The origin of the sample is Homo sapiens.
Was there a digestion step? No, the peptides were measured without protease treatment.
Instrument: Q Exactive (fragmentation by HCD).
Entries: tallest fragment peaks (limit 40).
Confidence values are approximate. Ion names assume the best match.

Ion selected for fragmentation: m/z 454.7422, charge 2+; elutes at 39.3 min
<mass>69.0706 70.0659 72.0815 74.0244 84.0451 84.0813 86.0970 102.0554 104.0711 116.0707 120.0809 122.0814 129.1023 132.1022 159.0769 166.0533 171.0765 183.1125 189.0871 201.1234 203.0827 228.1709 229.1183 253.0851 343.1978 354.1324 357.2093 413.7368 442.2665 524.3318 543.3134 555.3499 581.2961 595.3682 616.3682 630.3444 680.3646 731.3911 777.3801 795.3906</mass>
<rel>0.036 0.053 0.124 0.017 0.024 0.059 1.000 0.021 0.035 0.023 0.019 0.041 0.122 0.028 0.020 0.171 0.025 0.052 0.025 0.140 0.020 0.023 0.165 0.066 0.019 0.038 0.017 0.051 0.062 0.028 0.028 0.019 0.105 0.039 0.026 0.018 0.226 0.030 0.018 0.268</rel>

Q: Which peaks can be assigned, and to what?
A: 72.08 [imm V] | 84.08 [imm K-NH3] | 86.10 [imm L/I] | 102.06 [y1-CH4SO] | 166.05 [y1] | 189.09 [y2-CH4SO] | 201.12 [a2] | 228.17 [internal VK] | 229.12 [b2] | 253.09 [y2] | 343.20 [internal DVK] | 354.13 [y3] | 442.27 [internal DVKV] | 555.35 [b5] | 581.30 [y5] | 616.37 [y6-CH4SO] | 680.36 [y6] | 731.39 [y7-CH4SO] | 777.38 [y7-H2O] | 795.39 [y7]

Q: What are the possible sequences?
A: IDVKVTSM[Oxidation]
Conf.: confident